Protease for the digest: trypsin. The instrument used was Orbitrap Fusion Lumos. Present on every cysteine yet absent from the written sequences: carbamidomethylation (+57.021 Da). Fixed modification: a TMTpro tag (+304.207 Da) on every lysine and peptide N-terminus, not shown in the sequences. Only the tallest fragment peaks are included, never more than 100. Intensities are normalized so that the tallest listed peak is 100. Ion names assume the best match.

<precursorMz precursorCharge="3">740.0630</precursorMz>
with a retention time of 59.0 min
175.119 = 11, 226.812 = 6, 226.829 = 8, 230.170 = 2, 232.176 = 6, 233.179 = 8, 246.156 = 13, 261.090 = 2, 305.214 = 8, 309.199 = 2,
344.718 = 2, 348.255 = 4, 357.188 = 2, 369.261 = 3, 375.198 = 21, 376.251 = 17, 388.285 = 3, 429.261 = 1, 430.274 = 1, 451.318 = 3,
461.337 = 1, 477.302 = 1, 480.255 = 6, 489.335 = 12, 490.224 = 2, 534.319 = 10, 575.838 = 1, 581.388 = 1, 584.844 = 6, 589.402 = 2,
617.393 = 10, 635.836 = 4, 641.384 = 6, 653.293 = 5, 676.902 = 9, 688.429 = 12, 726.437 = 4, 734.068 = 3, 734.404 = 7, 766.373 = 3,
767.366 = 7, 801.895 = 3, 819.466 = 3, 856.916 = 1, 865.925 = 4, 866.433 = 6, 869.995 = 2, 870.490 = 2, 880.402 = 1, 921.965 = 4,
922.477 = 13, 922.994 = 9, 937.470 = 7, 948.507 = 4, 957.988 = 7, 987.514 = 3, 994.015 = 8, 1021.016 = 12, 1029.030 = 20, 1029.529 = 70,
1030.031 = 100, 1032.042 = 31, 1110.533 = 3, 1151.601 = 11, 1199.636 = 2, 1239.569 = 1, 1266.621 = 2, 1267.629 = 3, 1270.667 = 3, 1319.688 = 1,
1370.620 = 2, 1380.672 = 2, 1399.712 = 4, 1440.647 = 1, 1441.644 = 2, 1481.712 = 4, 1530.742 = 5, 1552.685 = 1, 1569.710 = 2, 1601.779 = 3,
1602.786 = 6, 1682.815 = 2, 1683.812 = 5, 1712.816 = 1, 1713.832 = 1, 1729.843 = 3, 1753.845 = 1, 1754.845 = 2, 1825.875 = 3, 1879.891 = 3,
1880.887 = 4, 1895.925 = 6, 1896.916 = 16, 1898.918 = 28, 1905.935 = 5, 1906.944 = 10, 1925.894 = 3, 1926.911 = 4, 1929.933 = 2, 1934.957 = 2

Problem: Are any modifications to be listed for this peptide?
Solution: No, nothing to report.

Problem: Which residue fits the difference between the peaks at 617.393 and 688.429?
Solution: The residue mass of alanine (A) is 71.037, which matches the gap of 71.036.

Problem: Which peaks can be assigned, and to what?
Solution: 175.119: y1 +R, 246.156: y2 +A, 375.198: y3 +E, 490.224: y4 +D, 653.293: y5 +Y, 1199.636: y7 +NK, 1270.667: y8 +A, 635.836: y8++, 1399.712: y9 +E, 1530.742: y10 +M, 1601.779: y11 +A, 1729.843: y12 +Q, 921.965: y13++ +L, 376.251: b1 +A, 489.335: b2 +L, 617.393: b3 +Q, 688.429: b4 +A, 819.466: b5 +M, 948.507: b6 +E, 357.188: y3-H2O, 1712.816: y12-NH3, 856.916: y12-NH3++, 348.255: a1, 461.337: a2, 589.402: a3, 734.068: precursor-H2O+++, 305.214: intact tag, 1713.832: y12-NH3 13C

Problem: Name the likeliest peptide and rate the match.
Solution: ALQAMEANKYDEAR [confident, 99%]
Another precursor seems to contribute: KTNDTLAVTGEAFSR, 3+, precursor 740.08. Ions: 480.255: y4, 767.366: y7, 866.433: y8, 937.470: y9, 1151.601: y11, 1266.621: y12, 1380.672: y13, 1481.712: y14